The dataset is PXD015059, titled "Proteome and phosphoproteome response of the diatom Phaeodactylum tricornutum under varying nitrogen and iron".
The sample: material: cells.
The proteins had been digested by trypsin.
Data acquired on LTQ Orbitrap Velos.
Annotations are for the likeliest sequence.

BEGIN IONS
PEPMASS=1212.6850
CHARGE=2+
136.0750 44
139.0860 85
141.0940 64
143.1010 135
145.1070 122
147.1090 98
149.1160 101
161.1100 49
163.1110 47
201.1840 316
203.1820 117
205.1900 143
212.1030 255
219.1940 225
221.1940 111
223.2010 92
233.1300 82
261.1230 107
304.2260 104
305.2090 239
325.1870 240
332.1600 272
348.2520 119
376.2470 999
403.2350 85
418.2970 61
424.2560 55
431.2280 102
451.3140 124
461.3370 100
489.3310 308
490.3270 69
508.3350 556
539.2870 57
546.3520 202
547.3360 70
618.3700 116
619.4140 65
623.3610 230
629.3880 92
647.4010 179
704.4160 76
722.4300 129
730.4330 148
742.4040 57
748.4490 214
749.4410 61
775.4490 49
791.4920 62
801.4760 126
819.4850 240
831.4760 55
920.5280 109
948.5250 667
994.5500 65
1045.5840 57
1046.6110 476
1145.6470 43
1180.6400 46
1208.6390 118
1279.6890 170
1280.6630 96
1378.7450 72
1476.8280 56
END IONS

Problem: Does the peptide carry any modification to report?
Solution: Yes. Modification entry: an iTRAQ 8-plex tag on the N-terminus and an iTRAQ 8-plex tag on K18.

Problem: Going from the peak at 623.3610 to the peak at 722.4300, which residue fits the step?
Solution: The residue mass of valine (V) is 99.0684, which matches the gap of 99.0690.

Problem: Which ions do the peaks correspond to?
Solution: imm Y 136.0750 | internal PN 212.1030 | internal PY 261.1230 | intact tag 305.2090 | internal PNI 325.1870 | internal PYA 332.1600 | a1 348.2520 | b1 376.2470 | internal VPNI 424.2560 | internal PYAV 431.2280 | y1 451.3140 | a2 461.3370 | b2 489.3310 | y2-H2O 490.3270 | y2 508.3350 | b3 546.3520 | y3 623.3610 | b4-H2O 629.3880 | b4 647.4010 | y4-H2O 704.4160 | y4 722.4300 | b5-H2O 730.4330 | b5 748.4490 | a6 791.4920 | b6-H2O 801.4760 | b6 819.4850 | a7 920.5280 | b7 948.5250 | b8 1045.5840 | y7 1046.6110 | a9 1180.6400 | b9 1208.6390 | b10 1279.6890 | b11 1378.7450 | y11 1476.8280

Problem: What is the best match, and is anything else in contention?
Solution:
1. [+304.2054]-ALGTTAEPYAVPNIVDGK[+304.2054] (99%)

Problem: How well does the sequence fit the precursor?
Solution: The calculated value is m/z 1212.6834, and the resulting error is +1.4 ppm.